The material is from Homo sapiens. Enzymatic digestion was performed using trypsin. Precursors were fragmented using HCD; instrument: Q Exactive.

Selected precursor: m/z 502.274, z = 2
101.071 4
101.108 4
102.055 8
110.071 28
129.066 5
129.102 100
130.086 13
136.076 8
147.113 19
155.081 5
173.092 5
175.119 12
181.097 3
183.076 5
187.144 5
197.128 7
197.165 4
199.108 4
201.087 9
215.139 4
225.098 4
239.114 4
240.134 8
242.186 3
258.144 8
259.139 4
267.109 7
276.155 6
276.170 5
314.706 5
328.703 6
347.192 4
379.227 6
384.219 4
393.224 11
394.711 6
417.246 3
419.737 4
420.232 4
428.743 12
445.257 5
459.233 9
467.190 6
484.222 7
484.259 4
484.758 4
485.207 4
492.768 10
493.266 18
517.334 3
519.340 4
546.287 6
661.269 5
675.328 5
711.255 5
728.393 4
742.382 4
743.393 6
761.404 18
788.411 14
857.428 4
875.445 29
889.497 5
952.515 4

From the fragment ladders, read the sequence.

The neutral mass of the precursor (m/z 502.274, 2+) is 1002.533 Da.

y series from the C-terminal end, starting value H2O + H+ (19.018):
y1 147.113: +128.095 = K
y2 276.155: +129.042 = E
y3 347.192: +71.037 = A
y5 546.287: +199.095 = a gap that could be A + Q
y6 675.328: +129.041 = E
y7 788.411: +113.083 = L/I
y8 875.445: +87.034 = S
Delta mass, final y ion to intact peptide (MH+): 128.10 = K

b ions: N-terminus first, starting mass one proton (1.007):
b 728.393: +727.386 = an unread stretch
b 857.428: +129.035 = E
Spacing between the final b ion and MH+ minus water: 128.10 = K

Putting the steps together: KSLE[gap 199.095]AEK. This is not a full sequence. Mass does not tell L from I, so L stands for either.

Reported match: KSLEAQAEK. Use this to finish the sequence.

The gap of 199.095 is AQ, calculated 199.096.
The peptide's calculated mass is 1002.535 Da.

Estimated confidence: confident, 99%
Peaks accounted for:
147.11 y1
276.16 y2
347.19 y3
546.29 y5
675.33 y6
788.41 y7
394.71 y7++
875.45 y8
728.39 b7
857.43 b8
129.10 y1-H2O
130.09 y1-NH3
258.14 y2-H2O
199.11 b2-NH3
101.11 a1
493.27 prec-H2O++
101.07 immonium Q
102.06 immonium E